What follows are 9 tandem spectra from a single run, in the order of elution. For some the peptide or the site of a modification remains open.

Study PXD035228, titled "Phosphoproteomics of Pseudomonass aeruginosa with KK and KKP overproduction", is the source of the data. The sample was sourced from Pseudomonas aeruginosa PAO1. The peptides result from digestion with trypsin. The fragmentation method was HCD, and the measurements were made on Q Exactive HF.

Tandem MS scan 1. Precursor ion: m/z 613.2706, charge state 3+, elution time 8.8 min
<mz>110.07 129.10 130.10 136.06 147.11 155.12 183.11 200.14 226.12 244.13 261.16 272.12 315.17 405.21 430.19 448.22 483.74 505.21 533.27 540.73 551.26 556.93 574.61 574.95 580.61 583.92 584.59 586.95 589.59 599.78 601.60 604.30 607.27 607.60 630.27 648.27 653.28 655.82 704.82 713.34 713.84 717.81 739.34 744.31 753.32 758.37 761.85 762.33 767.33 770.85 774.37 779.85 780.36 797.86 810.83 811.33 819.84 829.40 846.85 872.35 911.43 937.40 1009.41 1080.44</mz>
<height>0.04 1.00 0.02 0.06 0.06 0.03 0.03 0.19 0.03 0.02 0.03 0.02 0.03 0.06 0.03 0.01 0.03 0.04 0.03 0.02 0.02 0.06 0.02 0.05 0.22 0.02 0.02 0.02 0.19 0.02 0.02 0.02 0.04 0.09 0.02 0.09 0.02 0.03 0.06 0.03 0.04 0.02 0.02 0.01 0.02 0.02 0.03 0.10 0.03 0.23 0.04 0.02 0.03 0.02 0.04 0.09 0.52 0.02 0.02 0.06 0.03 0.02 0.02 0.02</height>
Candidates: {"AKDDISQAHS(ph)TAQGSNK": 0.50, "AKDDISQAHST(ph)AQGSNK": 0.50}
The peaks do not settle the modification site.
Matched peaks, assuming the first:
- y1, 147.11
- y2, 261.16
- y4, 405.21
- y5, 533.27
- y6, 604.30
- y8, 872.35
- y9, 1009.41
- y9++, 505.21
- y10, 1080.44
- y10++, 540.73
- y12++, 648.27
- y13++, 704.82
- y14++, 762.33
- y15++, 819.84
- y16+++, 589.59
- b2, 200.14
- b3, 315.17
- b4, 430.19
- b7, 758.37
- b8, 829.40
- b9++, 483.74
- b12++, 653.28
- y1-H2O, 129.10
- y2-NH3, 244.13
- y8-H3PO4, 774.37
- y9-H3PO4, 911.43
- y13-H3PO4++, 655.82
- y14-H3PO4++, 713.34
- y14-H2O++, 753.32
- y15-H3PO4++, 770.85
- y15-H2O++, 810.83
- y15-NH3++, 811.33
- b2-NH3, 183.11
- precursor-H3PO4+++, 580.61
- precursor-H2O+++, 607.27
- precursor-NH3+++, 607.60
- H immonium, 110.07
- y14-H3PO4++ 13C, 713.84

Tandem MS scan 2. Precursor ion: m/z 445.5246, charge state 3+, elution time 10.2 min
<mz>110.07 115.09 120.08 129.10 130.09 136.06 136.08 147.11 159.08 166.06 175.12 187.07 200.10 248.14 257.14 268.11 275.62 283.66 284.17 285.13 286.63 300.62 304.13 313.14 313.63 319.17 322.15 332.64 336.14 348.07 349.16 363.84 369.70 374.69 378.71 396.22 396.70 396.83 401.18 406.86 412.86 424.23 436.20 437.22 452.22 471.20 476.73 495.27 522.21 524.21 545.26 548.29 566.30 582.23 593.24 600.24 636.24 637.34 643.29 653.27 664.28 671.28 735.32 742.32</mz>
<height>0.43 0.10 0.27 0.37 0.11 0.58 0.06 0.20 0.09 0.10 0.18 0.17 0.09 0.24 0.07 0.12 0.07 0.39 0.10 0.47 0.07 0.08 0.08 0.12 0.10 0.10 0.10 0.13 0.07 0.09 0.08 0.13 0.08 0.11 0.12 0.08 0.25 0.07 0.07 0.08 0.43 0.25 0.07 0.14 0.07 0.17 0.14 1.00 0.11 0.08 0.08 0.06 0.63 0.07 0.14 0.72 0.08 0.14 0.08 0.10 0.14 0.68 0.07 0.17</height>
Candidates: {"FHGEEAAAS(ph)AHK": 0.99}
Matched peaks:
- y1, 147.11
- y2, 284.17
- y4, 522.21
- y5, 593.24
- y6, 664.28
- y6++, 332.64
- y7, 735.32
- b2, 285.13
- b4, 471.20
- b5, 600.24
- b5++, 300.62
- b6, 671.28
- b6++, 336.14
- b7, 742.32
- y1-H2O, 129.10
- y1-NH3, 130.09
- y4-H3PO4, 424.23
- y5-H3PO4, 495.27
- y5-H3PO4++, 248.14
- y6-H3PO4, 566.30
- y6-H3PO4++, 283.66
- y7-H3PO4, 637.34
- y7-H3PO4++, 319.17
- y10-H3PO4++, 476.73
- y11-H3PO4++, 545.26
- b5-H2O, 582.23
- b6-H2O, 653.27
- a2, 257.14
- a6, 643.29
- precursor-H3PO4+++, 412.86
- GE-CO internal, 159.08
- GE internal, 187.07
- H immonium, 110.07
- F immonium, 120.08

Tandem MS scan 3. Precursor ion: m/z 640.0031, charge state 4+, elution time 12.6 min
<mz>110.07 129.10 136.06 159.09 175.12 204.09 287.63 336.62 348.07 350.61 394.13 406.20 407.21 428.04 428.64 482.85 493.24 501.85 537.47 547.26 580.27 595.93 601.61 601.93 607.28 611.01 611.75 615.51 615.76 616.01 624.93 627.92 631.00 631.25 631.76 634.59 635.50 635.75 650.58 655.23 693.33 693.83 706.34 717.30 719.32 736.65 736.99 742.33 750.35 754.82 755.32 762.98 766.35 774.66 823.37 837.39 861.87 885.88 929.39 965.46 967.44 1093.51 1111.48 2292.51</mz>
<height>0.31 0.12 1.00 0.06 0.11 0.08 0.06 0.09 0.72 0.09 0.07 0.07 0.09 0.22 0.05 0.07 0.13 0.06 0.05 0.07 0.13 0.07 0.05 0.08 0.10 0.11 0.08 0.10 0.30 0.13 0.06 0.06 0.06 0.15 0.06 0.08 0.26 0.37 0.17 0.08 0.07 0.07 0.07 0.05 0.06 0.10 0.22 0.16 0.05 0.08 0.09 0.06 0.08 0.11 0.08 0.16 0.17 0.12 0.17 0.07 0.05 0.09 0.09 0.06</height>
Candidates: {"HGSGS(ph)GHSSSYGQHGSGSGWSSSSGR": 0.50, "HGS(ph)GSGHSSSYGQHGSGSGWSSSSGR": 0.45}
The peaks do not settle the modification site.
Matched peaks, assuming the first:
- y1, 175.12
- y4, 406.20
- y5, 493.24
- y6, 580.27
- y7, 766.35
- y8, 823.37
- y12, 1111.48
- y15++, 717.30
- y18++, 885.88
- y19++, 929.39
- b7++, 350.61
- b8++, 394.13
- b13++, 655.23
- b14+++, 482.85
- b15+++, 501.85
- y13-H2O++, 615.76
- b9-H2O++, 428.64
- precursor-H3PO4++++, 615.51
- precursor-H2O++++, 635.50
- precursor-NH3++++, 635.75
- H immonium, 110.07
- W immonium, 159.09

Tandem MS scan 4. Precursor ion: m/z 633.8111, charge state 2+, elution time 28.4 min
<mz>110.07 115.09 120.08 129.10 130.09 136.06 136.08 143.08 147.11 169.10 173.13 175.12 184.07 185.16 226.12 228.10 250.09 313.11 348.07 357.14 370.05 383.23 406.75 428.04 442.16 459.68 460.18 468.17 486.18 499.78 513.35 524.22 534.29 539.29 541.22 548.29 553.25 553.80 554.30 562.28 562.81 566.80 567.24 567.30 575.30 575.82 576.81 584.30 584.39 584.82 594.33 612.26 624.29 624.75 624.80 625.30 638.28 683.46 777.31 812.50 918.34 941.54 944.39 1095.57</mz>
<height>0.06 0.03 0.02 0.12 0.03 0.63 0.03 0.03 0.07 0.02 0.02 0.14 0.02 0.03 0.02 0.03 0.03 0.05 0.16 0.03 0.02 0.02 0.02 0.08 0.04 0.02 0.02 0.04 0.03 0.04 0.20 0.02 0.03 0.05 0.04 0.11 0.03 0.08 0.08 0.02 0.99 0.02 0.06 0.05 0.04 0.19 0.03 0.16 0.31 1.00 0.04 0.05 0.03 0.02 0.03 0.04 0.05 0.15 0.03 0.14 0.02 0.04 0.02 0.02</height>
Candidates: {"TS(ph)GEEVAPLKR": 0.80, "T(ph)SGEEVAPLKR": 0.20}
The peaks do not settle the modification site.
Matched peaks, assuming the first:
- y1, 175.12
- y4, 513.35
- y5, 584.39
- y6, 683.46
- y7, 812.50
- y7++, 406.75
- y8, 941.54
- y9++, 499.78
- y10-H3PO4++, 534.29
- b3-H3PO4, 228.10
- b4-H3PO4, 357.14
- b5-H3PO4, 486.18
- precursor-H3PO4++, 584.82
- precursor-H2O++, 624.80
- precursor-NH3++, 625.30

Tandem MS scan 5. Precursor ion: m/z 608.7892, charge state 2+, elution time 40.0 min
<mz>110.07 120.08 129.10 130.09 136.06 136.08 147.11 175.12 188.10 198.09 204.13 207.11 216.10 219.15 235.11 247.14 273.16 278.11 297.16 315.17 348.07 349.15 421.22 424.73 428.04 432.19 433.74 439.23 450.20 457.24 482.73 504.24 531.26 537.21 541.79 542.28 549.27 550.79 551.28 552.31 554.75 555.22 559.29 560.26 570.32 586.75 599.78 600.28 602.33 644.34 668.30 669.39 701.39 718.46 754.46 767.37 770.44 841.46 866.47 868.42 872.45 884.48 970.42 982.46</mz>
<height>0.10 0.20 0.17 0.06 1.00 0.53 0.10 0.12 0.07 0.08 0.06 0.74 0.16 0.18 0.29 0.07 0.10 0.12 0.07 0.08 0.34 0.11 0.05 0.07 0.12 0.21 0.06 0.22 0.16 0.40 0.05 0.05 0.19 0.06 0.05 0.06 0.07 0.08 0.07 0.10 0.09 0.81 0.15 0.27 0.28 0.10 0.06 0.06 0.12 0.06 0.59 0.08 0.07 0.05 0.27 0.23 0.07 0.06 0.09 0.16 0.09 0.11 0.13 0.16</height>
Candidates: {"AYNTVIPSS(ph)GK": 0.90, "AYNTVIPS(ph)SGK": 0.10}
The peaks do not settle the modification site.
Matched peaks, assuming the first:
- y1, 147.11
- y2, 204.13
- y5, 555.22
- y5++, 278.11
- y6, 668.30
- y7, 767.37
- y8, 868.42
- y9, 982.46
- b2, 235.11
- b3, 349.15
- b4, 450.20
- b5, 549.27
- y1-H2O, 129.10
- y1-NH3, 130.09
- y3-H3PO4, 273.16
- y5-H3PO4, 457.24
- y5-H2O, 537.21
- y6-H3PO4, 570.32
- y7-H3PO4, 669.39
- y8-H3PO4, 770.44
- y9-H3PO4, 884.48
- y9-H2O++, 482.73
- b4-H2O, 432.19
- b5-H2O, 531.26
- b6-H2O, 644.34
- a2, 207.11
- precursor-H2O++, 599.78
- precursor-NH3++, 600.28
- NT-CO internal, 188.10
- NT-H2O internal, 198.09
- NT internal, 216.10
- NTV-H2O internal, 297.16
- NTV internal, 315.17
- Y immonium, 136.08

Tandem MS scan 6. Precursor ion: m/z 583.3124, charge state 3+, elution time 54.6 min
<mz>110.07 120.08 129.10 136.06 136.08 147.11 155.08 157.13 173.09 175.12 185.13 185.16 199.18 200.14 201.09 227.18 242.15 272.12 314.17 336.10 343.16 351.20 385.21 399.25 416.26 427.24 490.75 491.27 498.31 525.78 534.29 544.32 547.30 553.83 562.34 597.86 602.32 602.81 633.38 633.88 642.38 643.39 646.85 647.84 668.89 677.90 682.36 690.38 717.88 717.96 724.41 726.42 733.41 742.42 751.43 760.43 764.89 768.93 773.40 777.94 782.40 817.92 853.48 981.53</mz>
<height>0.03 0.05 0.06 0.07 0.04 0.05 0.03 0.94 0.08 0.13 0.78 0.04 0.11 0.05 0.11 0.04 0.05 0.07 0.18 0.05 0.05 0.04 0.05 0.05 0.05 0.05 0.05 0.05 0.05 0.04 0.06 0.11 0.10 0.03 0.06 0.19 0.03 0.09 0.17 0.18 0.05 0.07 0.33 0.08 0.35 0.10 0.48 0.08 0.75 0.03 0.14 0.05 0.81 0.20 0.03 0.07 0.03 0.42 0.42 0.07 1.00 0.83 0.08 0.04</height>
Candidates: {"LAEAAAQLRT(ph)VQQLR": 0.99}
Matched peaks:
- y1, 175.12
- y3, 416.26
- y4, 544.32
- y5, 643.39
- y7++, 490.75
- y8++, 547.30
- y10++, 646.85
- y11++, 682.36
- y12++, 717.88
- y13++, 782.40
- y14++, 817.92
- b2, 185.13
- b3, 314.17
- b4, 385.21
- b11++, 602.81
- y6-H3PO4, 726.42
- y8-H3PO4++, 498.31
- y9-H3PO4++, 562.34
- y9-H2O++, 602.32
- y10-H3PO4++, 597.86
- y11-H3PO4++, 633.38
- y12-H3PO4++, 668.89
- y13-H3PO4++, 733.41
- y13-H2O++, 773.40
- y14-H3PO4++, 768.93
- a2, 157.13
- AE-CO internal, 173.09
- AE internal, 201.09
- QL internal, 242.15
- AEA internal, 272.12
- AEAA internal, 343.16
- y11-H3PO4++ 13C, 633.88

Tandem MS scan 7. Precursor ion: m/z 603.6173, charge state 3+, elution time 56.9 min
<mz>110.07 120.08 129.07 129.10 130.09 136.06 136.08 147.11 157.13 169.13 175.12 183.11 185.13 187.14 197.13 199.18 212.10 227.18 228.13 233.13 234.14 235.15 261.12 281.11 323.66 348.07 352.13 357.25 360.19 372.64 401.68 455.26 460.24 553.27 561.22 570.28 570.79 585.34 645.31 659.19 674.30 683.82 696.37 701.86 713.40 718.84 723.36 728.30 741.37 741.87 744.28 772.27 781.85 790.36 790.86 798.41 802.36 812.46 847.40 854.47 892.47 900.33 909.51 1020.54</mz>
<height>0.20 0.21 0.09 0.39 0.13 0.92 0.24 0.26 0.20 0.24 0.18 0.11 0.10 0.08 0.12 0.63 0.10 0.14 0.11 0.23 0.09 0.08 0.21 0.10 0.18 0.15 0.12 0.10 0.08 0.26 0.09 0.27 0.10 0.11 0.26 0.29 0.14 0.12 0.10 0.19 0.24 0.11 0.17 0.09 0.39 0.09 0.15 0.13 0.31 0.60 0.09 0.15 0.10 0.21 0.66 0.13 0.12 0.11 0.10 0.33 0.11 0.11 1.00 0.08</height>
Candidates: {"MAQT(ph)M(ox)IQPVQNNPLK": 0.80, "M(ox)AQT(ph)MIQPVQNNPLK": 0.20}
The peaks do not settle the modification site.
Matched peaks, assuming the first:
- y1, 147.11
- y3, 357.25
- y5, 585.34
- y6, 713.40
- y7, 812.46
- y8, 909.51
- y8++, 455.26
- b5, 659.19
- b6, 772.27
- b7, 900.33
- y1-H2O, 129.10
- y1-NH3, 130.09
- y6-NH3, 696.37
- y9-NH3, 1020.54
- b5-H3PO4, 561.22
- b6-H3PO4, 674.30
- b7-H3PO4, 802.36
- a6, 744.28
- PVQNN internal, 553.27

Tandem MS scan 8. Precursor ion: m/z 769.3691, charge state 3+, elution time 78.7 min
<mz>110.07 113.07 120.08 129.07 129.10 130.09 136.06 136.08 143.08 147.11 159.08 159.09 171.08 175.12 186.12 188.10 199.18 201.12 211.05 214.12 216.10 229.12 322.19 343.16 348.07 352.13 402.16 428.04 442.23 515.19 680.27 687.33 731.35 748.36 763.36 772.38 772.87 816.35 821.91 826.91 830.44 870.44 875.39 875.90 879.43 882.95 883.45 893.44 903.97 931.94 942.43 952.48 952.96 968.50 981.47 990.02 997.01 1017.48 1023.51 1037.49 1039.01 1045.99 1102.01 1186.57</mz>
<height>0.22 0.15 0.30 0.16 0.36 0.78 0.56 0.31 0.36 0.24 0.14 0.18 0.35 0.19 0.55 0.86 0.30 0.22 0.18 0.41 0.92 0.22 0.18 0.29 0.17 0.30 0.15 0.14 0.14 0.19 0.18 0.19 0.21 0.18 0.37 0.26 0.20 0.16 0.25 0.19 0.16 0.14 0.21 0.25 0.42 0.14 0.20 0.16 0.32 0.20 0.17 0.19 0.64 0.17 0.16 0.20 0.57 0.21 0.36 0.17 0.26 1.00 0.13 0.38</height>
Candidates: {"NTGEFDVAVHLHTDVET(ph)TLK": 0.45, "NTGEFDVAVHLHT(ph)DVETTLK": 0.30, "NTGEFDVAVHLHTDVETT(ph)LK": 0.15}
The peaks do not settle the modification site.
Matched peaks, assuming the first:
- y1, 147.11
- y11++, 687.33
- y13++, 772.38
- y14++, 821.91
- y15++, 879.43
- y16++, 952.96
- y17++, 1017.48
- y18++, 1045.99
- b2, 216.10
- b4, 402.16
- y1-H2O, 129.10
- y1-NH3, 130.09
- y15-H3PO4++, 830.44
- y16-H3PO4++, 903.97
- y17-H3PO4++, 968.50
- y18-H3PO4++, 997.01
- y18-NH3++, 1037.49
- b8-H2O, 816.35
- a2, 188.10
- precursor-H2O+++, 763.36
- TG internal, 159.08
- VE-CO internal, 201.12
- VE internal, 229.12
- H immonium, 110.07
- F immonium, 120.08

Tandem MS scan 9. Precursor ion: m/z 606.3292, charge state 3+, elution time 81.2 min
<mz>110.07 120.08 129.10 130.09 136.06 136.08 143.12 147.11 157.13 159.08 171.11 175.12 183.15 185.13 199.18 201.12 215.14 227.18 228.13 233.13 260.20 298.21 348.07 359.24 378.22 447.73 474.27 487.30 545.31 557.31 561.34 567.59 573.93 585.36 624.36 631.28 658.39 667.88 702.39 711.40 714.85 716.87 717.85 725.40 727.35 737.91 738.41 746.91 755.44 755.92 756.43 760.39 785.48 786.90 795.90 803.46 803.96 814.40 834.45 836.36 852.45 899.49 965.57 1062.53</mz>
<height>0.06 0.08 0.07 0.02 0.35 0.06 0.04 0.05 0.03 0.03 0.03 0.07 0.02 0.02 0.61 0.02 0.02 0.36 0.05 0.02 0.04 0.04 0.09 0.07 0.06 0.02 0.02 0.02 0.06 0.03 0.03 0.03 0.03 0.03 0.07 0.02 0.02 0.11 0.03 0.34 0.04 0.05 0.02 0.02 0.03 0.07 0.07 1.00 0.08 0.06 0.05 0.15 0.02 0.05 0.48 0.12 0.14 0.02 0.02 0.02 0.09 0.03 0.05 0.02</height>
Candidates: {"LLASSGS(ph)RPLPLADLAR": 0.95}
Matched peaks:
- y1, 175.12
- y3, 359.24
- y4, 474.27
- y5, 545.31
- y6, 658.39
- y7, 755.44
- y7++, 378.22
- y9, 965.57
- y10++, 561.34
- y13++, 716.87
- y14++, 760.39
- y15++, 795.90
- y16++, 852.45
- b2, 227.18
- b3, 298.21
- b10, 1062.53
- y7-NH3, 738.41
- y12-H3PO4++, 624.36
- y13-H3PO4++, 667.88
- y14-H3PO4++, 711.40
- y15-H3PO4++, 746.91
- y15-H2O++, 786.90
- y16-H3PO4++, 803.46
- a2, 199.18
- LA-CO internal, 157.13
- AS internal, 159.08
- LA internal, 185.13
- y16-H3PO4++ 13C, 803.96